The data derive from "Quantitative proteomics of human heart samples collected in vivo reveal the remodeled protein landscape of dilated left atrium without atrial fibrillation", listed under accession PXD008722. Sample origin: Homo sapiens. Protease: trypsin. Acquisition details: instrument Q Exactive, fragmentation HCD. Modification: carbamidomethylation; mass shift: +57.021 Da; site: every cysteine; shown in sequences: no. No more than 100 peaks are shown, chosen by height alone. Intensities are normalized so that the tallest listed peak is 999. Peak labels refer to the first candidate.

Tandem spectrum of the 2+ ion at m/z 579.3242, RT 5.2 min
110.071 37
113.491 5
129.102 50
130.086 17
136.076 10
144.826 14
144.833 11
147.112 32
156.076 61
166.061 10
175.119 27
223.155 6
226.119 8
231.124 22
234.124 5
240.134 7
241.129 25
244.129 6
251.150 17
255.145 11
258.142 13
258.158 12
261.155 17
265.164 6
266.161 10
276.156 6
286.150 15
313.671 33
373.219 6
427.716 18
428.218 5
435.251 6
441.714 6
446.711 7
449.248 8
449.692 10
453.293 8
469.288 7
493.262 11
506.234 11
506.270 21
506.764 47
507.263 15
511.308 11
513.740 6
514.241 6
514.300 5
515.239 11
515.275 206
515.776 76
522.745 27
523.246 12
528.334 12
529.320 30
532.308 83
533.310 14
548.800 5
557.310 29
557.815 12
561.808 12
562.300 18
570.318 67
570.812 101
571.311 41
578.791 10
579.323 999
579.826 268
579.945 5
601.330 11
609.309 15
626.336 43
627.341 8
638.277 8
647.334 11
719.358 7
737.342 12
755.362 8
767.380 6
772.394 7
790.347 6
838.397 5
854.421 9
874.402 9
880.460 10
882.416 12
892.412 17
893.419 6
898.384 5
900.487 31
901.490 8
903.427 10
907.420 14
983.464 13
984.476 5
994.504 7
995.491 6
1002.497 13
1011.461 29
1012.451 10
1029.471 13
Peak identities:
129.10  y(1)-H2O
130.09  y(1)-NH3
147.11  y(1)
241.13  b(2)-NH3
244.13  y(2)-NH3
258.14  y(5)-NH3++
258.16  b(2)
261.16  y(2)
313.67  b(5)++
449.25  b(8)++
506.27  b(9)++
511.31  b(4)
514.30  y(5)-H2O
532.31  y(5)
533.31  y(5) M+1
570.32  prec-H2O++
570.81  prec-NH3++
571.31  prec-NH3++ M+1
579.32  prec++
579.83  prec++ M+1
609.31  b(5)-NH3
626.34  b(5)
627.34  b(5) M+1
647.33  y(6)
767.38  b(7)-NH3
880.46  b(8)-NH3
900.49  y(8)
901.49  y(8) M+1
994.50  b(9)-NH3
Match: TRPRN[+0.9840]GTLNK (firm)
Mods: deamidation on N5
Molecular formula: C47H84N18O16
Error: +2.2 ppm
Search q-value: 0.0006
Species: Homo sapiens
Observed mass: 1156.634 Da
Residues the ladder does not order: T1-R2, P3-R4, G6-L8